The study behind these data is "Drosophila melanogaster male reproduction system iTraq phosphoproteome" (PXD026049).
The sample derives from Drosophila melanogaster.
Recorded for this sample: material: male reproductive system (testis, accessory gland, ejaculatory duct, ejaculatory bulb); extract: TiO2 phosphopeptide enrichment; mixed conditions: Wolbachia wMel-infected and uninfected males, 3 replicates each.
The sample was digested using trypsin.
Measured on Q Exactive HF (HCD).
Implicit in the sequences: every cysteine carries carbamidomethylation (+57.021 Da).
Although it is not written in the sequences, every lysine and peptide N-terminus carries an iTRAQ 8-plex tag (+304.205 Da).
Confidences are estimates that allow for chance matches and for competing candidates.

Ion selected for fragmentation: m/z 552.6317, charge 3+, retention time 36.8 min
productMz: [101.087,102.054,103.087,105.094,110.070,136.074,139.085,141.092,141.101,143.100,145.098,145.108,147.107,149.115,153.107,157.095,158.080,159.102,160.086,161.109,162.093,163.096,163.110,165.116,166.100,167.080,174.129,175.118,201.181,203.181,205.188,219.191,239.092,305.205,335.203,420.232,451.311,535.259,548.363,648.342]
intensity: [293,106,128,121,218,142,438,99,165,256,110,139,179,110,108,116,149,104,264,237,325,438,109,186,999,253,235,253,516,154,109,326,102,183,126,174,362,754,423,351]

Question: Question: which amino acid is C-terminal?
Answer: Lysine, symbol K.

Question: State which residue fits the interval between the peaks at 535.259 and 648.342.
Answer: Gap: 113.083 | Match: leucine or isoleucine (L/I) | Residue mass: 113.084

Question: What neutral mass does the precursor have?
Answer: It comes to 1654.873 Da, via (m/z − 1.00728) × 3.

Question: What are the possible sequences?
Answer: DDIPVS[Phospho]PPK - very high

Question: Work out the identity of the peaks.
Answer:
b1 420.232
y1 451.311
b2 535.259
y2 548.363
b3 648.342

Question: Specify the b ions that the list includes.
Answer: b1, b2 and b3.

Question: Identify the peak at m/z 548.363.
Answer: m/z 548.363 is y2: the last 2 residues (PK), charge 1+.

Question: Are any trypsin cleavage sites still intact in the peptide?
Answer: None were missed.

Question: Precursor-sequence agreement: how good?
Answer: m/z calculated: 552.6337. Resulting error: -3.6 ppm.